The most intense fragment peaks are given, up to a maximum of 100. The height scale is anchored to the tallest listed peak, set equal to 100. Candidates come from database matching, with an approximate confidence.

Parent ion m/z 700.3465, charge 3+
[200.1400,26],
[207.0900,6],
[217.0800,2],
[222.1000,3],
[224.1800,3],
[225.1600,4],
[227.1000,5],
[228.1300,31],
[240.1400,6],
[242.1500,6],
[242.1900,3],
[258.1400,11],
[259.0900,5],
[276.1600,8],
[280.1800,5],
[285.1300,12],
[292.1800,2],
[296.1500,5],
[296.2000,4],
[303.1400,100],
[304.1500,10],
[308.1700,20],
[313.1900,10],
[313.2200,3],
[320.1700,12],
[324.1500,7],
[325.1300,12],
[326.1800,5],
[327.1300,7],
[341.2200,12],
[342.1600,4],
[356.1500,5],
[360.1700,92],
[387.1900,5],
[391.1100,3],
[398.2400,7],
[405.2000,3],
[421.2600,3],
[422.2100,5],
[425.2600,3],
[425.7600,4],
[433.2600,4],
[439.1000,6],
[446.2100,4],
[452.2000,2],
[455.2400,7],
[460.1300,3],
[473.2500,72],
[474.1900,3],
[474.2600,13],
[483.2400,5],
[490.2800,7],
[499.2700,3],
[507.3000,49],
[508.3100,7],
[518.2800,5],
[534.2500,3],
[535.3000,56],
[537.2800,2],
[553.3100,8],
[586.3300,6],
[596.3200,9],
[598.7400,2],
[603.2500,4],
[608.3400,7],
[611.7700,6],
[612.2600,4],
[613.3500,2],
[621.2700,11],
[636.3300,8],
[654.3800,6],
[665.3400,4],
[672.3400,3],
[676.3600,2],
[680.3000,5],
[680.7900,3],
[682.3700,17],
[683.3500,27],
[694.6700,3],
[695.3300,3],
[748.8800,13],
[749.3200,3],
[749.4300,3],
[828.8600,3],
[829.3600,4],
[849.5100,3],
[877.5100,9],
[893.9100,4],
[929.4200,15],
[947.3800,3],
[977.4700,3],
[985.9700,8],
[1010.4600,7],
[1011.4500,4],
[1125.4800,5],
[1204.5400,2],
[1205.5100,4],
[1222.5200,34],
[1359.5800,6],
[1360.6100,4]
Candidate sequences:
1. KLALQWHPDNFQSEEEK - 99%
Elemental formula: C94H139N25O30 | Precursor mass error: +2.7 ppm | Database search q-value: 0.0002 | Source protein: DnaJ homolog subfamily C member 3 (Dnajc3, Q9R0T3) | Location: 416-432 | Observed mass: 2098.018 Da | Residues the ladder does not order: L4-W6, N10-F11, E16-K17
Fragment assignments: y2 = 276.1600, y3 = 405.2000, y4 = 534.2500, y5 = 621.2700, y6 = 749.3200, y8 = 1010.4600, y9 = 1125.4800, y10 = 1222.5200, y10(2+) = 611.7700, y11 = 1359.5800, y11(2+) = 680.3000, y14(2+) = 893.9100, y15(2+) = 929.4200, y16(2+) = 985.9700, b2 = 242.1900, b3 = 313.2200, b7 = 877.5100, y2-H2O = 258.1400, y3-H2O = 387.1900, y5-H2O = 603.2500, y10-H2O = 1204.5400, y10-NH3 = 1205.5100, y13-NH3(2+) = 828.8600, y16-NH3(2+) = 977.4700, b2-H2O = 224.1800, b2-NH3 = 225.1600, b3-NH3 = 296.2000, a7 = 849.5100, parent-NH3(3+) = 694.6700, y13-NH3(2+) isotope = 829.3600

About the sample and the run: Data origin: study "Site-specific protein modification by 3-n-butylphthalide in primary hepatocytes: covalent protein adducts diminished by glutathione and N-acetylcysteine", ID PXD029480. Sample source (organism): Rattus norvegicus. The peptides result from digestion with trypsin. Analysis was carried out on Q Exactive HF-X.